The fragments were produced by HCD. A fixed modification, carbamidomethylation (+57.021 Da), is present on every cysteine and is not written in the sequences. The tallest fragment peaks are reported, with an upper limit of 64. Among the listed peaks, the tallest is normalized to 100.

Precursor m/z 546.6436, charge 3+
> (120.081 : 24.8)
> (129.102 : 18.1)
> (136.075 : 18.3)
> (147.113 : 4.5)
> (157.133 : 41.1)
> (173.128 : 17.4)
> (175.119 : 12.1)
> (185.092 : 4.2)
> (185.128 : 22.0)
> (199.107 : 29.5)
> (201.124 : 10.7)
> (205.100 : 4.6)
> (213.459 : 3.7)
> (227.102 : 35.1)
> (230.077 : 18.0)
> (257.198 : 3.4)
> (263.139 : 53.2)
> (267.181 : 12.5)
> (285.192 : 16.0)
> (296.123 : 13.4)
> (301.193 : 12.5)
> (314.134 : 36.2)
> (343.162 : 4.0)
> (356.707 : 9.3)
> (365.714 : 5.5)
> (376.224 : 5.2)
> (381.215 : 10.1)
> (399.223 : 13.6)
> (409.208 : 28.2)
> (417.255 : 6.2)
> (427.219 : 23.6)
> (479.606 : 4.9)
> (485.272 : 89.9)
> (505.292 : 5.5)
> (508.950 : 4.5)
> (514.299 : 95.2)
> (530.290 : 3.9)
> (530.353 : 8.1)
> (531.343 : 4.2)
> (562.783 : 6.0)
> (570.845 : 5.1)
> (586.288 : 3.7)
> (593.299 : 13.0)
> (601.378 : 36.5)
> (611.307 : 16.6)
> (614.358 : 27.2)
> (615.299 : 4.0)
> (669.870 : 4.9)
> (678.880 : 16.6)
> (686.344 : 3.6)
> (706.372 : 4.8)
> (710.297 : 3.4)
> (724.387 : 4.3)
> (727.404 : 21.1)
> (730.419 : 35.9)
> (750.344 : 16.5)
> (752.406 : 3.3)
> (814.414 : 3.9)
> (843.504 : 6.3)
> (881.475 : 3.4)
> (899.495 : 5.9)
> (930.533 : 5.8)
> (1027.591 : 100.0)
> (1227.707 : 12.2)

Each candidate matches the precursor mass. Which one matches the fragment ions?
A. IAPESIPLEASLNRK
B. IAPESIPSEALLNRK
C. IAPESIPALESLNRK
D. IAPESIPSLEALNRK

D.

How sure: 99%
Identified fragments:
- 129.102: y(1)-18
- 147.113: y(1)
- 157.133: a(2)
- 173.128: int(SI-28)
- 185.092: int(PS)
- 185.128: b(2)
- 199.107: int(PE-28)
- 201.124: int(SI)
- 227.102: int(PE)
- 296.123: int(PES-18)
- 301.193: y(5)^2
- 314.134: int(PES)
- 356.707: y(6)-18^2
- 365.714: y(6)^2
- 417.255: y(3)
- 427.219: int(PESI)
- 485.272: y(13)^3
- 505.292: y(9)-18^2
- 508.950: y(14)^3
- 514.299: y(9)^2
- 570.845: y(10)^2
- 601.378: y(5)
- 611.307: int(PESIPS)
- 614.358: y(11)^2
- 669.870: y(12)-18^2
- 678.880: y(12)^2
- 727.404: y(13)^2
- 730.419: y(6)
- 843.504: y(7)
- 930.533: y(8)
- 1027.591: y(9)
- 1227.707: y(11)